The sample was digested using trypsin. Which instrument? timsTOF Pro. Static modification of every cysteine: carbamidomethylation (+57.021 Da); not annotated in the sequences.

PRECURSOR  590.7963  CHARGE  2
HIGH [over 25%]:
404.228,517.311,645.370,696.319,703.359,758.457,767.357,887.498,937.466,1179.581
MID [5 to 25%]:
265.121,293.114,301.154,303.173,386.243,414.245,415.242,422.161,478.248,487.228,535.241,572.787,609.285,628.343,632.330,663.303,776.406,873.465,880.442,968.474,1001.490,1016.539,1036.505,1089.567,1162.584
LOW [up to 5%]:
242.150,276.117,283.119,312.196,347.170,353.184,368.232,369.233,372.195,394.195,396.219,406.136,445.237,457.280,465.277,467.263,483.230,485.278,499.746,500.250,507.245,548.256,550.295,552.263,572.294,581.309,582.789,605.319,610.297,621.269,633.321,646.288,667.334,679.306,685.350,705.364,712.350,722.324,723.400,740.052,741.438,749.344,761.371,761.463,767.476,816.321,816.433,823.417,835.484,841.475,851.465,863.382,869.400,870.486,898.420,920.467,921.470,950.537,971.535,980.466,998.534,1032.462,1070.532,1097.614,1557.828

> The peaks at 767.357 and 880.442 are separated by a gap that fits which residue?
The step is 113.085; leucine or isoleucine (L/I) has residue mass 113.084 and matches it.

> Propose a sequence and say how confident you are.
SGVGIASMGVM[Oxidation]R, very high

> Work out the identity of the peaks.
{"242.150": "int GIA", "301.154": "b4", "396.219": "b5-H2O", "414.245": "y4-CH4SO", "457.280": "a6", "467.263": "b6-H2O", "478.248": "y4", "485.278": "b6", "609.285": "y5", "696.319": "y6", "703.359": "y7-CH4SO", "749.344": "y7-H2O", "767.357": "y7", "873.465": "y9-CH4SO", "880.442": "y8", "937.466": "y9"}

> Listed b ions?
b4 and b6.